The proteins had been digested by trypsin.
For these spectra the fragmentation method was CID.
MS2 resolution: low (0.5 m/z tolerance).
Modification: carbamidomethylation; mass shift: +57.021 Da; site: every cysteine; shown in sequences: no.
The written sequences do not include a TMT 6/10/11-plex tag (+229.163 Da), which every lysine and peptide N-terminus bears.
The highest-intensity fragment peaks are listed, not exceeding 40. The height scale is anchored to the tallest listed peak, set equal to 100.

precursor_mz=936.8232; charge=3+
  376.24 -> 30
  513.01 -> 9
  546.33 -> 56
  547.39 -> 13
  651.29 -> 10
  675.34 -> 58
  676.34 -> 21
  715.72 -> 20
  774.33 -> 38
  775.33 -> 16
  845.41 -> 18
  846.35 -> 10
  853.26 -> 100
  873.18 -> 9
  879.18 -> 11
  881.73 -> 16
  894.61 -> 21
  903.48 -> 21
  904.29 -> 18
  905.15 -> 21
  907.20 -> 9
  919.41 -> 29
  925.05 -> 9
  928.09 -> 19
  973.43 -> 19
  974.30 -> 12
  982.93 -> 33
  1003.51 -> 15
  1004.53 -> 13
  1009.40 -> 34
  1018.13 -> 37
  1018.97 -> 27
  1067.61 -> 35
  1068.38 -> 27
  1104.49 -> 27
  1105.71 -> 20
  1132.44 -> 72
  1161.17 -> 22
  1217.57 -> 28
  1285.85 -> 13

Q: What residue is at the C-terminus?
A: It is lysine (K).

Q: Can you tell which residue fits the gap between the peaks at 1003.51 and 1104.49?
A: Gap of 100.98 observed, consistent with residue mass 101.05 for threonine (T).

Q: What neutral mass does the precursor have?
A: Applying (m/z − 1.00728) × 3 yields 2807.448 Da.

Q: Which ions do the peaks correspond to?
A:
* 376.24 = y1 +K
* 546.33 = y3 +GI
* 675.34 = y4 +E
* 774.33 = y5 +V
* 845.41 = y6 +A
* 1003.51 = y8 +AS
* 1104.49 = y9 +T
* 513.01 = b7 2+
* 715.72 = b10 2+ +FEE
* 853.26 = b12 2+ +CD
* 903.48 = b13 2+ +T
* 982.93 = b15 2+ +AS
* 1018.13 = b16 2+ +A
* 1067.61 = b17 2+ +V
* 1132.44 = b18 2+ +E
* 973.43 = b15-H2O 2+
* 651.29 = b4-H2O or b9 2+
* 1009.40 = b16-H2O 2+ or b16-NH3 2+
* 1217.57 = b20 2+ or y20-NH3 2+
* 547.39 = y3 isotope
* 676.34 = y4 isotope
* 775.33 = y5 isotope
* 846.35 = y6 isotope

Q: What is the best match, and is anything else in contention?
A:
#1 ERPGLIEFEECDTASAVEGIK	secure, 99%

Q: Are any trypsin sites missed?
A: Missed cleavages: none.